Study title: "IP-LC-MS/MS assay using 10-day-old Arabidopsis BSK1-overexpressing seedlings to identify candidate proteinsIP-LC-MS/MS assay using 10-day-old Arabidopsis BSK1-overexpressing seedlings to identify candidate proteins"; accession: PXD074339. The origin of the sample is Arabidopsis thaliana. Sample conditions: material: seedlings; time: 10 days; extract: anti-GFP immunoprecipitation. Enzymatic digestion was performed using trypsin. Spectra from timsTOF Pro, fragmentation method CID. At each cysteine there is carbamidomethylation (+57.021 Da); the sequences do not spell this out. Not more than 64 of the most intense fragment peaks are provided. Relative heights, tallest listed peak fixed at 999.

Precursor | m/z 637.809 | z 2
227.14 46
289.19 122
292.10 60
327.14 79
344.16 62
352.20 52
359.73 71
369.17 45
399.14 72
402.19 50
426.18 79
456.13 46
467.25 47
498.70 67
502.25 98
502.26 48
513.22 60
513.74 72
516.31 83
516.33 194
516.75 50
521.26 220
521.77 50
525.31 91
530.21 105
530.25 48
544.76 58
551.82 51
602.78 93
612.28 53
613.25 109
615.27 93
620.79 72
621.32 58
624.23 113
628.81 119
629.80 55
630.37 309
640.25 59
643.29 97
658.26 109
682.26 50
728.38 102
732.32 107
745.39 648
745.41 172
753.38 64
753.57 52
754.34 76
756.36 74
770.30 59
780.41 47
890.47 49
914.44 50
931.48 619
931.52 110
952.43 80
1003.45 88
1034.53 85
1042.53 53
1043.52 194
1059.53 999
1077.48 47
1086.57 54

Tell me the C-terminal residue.
K (lysine).

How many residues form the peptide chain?
The peptide is 11 residues long.

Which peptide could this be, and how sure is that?
SQQWDNNIAAK
Est. probability: 99%

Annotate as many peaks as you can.
289.19 y3, 327.14 b3-NH3, 344.16 b3, 502.25 a4, 513.22 b4-NH3, 516.31 y5, 521.26 y9-H2O++, 530.21 internal WDNN, 530.25 b4, 628.81 precursor-H2O++, 630.37 y6, 745.39 y7, 914.44 y8-NH3, 931.48 y8, 1042.53 y9-NH3, 1059.53 y9

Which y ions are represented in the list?
y3, y5, y6, y7, y8 and y9.

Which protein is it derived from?
(thale cress) hypothetical protein (AT9943_LOCUS19399, A0A7G2F951), residues 541 to 551; number of other genes with the same peptide: 1.

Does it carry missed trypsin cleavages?
It has none.

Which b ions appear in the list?
b3 and b4.